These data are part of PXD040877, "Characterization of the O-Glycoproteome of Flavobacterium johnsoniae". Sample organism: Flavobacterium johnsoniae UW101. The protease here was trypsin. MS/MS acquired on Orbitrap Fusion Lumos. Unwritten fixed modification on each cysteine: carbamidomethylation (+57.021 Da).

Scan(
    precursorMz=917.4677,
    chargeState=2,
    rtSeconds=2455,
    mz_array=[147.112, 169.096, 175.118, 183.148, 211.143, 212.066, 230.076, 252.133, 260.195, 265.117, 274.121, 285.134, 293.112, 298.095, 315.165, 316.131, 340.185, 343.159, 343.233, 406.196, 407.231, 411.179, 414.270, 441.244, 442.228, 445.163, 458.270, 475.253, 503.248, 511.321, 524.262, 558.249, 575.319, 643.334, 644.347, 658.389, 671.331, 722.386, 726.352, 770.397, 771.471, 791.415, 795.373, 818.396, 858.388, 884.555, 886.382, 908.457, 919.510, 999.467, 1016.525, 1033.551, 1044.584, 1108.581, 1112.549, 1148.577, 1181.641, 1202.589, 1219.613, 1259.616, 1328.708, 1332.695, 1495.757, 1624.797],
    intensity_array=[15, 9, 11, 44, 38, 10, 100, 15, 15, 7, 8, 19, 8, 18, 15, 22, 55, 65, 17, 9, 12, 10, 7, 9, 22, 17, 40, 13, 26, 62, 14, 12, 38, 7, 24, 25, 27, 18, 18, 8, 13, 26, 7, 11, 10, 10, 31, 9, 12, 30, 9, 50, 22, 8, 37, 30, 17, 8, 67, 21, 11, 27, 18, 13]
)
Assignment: DNIVFHCIIFPAM(+15.99)LK
Confidence in the match: confident, 99%
PTMs: oxidation on M13 | Theoretical neutral mass: 1832.9317 Da | Backbone bonds with an ion: 11 of 14 | Organism: Flavobacterium johnsoniae | Measured neutral mass: 1832.921 Da
What each peak is: 147.11 (y1), 260.20 (y2), 407.23 (y3), 575.32 (y5), 722.39 (y6), 1108.58 (y9), 230.08 (b2), 343.16 (b3), 442.23 (b4), 726.35 (b6), 886.38 (b7), 999.47 (b8), 1112.55 (b9), 1259.62 (b10), 343.23 (y3-CH4SO), 414.27 (y4-CH4SO), 511.32 (y5-CH4SO), 658.39 (y6-CH4SO), 771.47 (y7-CH4SO), 884.56 (y8-CH4SO), 1044.58 (y9-CH4SO), 1181.64 (y10-CH4SO), 1328.71 (y11-CH4SO), 212.07 (b2-H2O), 315.17 (a3), 858.39 (a7), 908.46 (p-H2O²⁺), 316.13 (internal PAM(+15.99)), 411.18 (internal HCI), 445.16 (internal FHC), 524.26 (internal HCII), 558.25 (internal FHCI)